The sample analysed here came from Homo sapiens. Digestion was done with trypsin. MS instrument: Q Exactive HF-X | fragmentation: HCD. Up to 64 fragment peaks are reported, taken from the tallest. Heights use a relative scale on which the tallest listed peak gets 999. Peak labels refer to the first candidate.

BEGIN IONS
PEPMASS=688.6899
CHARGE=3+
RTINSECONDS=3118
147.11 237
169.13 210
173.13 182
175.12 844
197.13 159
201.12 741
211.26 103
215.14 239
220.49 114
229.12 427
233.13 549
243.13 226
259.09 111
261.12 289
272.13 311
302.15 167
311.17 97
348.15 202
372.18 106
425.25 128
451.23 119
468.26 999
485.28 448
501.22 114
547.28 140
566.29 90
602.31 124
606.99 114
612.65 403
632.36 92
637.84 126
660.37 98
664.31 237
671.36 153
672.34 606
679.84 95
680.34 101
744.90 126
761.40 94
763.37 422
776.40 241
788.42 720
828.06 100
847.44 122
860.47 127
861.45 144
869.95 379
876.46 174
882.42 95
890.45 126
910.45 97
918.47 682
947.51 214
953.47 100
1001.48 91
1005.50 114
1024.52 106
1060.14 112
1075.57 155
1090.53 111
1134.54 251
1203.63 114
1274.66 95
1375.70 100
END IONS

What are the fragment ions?
147.11: y1 +K; 547.28: y4 +RED; 660.37: y5 +I; 860.47: y7 +SL; 947.51: y8 +S; 1075.57: y9 +Q; 1203.63: y10 +Q; 602.31: y10++; 1274.66: y11 +A; 637.84: y11++; 1375.70: y12 +T; 744.90: y13++ +L; 788.42: y14++ +S; 869.95: y15++ +Y; 918.47: y16++ +P; 612.65: y16+++; 229.12: b2 +VE; 679.84: y12-NH3++; 201.12: a2; 348.15: int. PYS; 680.34: y12-NH3++ isotope

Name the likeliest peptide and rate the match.
VEPYSLTAQQSSLIREDK
Chance of being right: 0.99